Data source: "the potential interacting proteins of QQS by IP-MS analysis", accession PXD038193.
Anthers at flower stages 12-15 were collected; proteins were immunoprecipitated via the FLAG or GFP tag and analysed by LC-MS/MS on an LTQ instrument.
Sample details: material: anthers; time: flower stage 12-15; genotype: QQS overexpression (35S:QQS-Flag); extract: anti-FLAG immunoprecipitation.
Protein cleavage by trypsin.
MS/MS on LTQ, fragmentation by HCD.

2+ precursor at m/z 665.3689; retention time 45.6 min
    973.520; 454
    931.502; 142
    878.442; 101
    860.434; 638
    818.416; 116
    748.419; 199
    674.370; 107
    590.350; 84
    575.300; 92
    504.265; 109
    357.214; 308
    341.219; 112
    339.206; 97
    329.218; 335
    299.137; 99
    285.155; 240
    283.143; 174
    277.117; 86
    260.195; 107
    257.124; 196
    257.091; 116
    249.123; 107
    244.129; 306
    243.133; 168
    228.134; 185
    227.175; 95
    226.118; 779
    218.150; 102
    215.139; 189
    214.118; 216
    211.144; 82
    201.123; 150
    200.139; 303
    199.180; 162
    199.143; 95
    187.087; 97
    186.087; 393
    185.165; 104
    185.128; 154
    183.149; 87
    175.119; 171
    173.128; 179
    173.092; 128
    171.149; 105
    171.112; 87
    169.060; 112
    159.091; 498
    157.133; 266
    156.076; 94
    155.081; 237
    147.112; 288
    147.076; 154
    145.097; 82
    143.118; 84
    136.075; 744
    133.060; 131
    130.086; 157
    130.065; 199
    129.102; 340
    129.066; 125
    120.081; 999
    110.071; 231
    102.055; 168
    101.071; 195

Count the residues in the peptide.
Its length is 13 residues.

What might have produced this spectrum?
ATAIIGEVADELK - 0.99

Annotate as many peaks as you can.
imm(E): 102.055
y1-H2O+: 129.102
y1-NH3+: 130.086
a2+: 145.097
y1+: 147.112
b2-H2O+: 155.081
b2+: 173.092
b3-H2O+: 226.118
b3+: 244.129
y2+: 260.195
a4+: 329.218
b4-H2O+: 339.206
b4+: 357.214
y4+: 504.265
y5+: 575.300
y6+: 674.370
y8+: 860.434
y9+: 973.520